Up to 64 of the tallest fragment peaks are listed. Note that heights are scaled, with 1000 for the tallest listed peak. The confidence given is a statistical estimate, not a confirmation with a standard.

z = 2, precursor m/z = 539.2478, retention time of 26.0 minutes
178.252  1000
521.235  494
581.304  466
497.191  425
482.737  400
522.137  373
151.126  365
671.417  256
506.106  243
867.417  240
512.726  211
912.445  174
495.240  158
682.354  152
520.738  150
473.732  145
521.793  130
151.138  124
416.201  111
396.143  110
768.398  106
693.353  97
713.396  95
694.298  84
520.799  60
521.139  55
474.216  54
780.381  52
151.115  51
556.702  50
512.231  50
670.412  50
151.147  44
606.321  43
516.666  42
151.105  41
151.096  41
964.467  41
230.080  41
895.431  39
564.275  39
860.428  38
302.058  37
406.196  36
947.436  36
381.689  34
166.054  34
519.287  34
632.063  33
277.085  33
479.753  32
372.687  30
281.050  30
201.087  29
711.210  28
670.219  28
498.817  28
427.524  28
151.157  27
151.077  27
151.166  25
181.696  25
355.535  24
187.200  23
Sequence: QPQNITTEM(ox) [fairly high, 90%]
PTMs: oxidation on M9; Molecular formula: C43H72N12O18S; Protein: Trinucleotide repeat-containing gene 6A protein (TNRC6A, Q8NDV7); Organism: Homo sapiens; Residues whose order the peaks leave open: Q1-I5, T7-E8
Identified fragments: {"581.304": "b5", "497.191": "y4", "912.445": "b8", "682.354": "b6", "396.143": "y3", "564.275": "b5-NH3", "166.054": "y1", "277.085": "y2-H2O"}

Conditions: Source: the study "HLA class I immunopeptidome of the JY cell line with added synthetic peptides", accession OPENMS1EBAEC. organism=Homo sapiens. Conditions of this sample: strain: JY cell line. Sample preparation did not include digestion with a protease. MS/MS fragmentation: CID.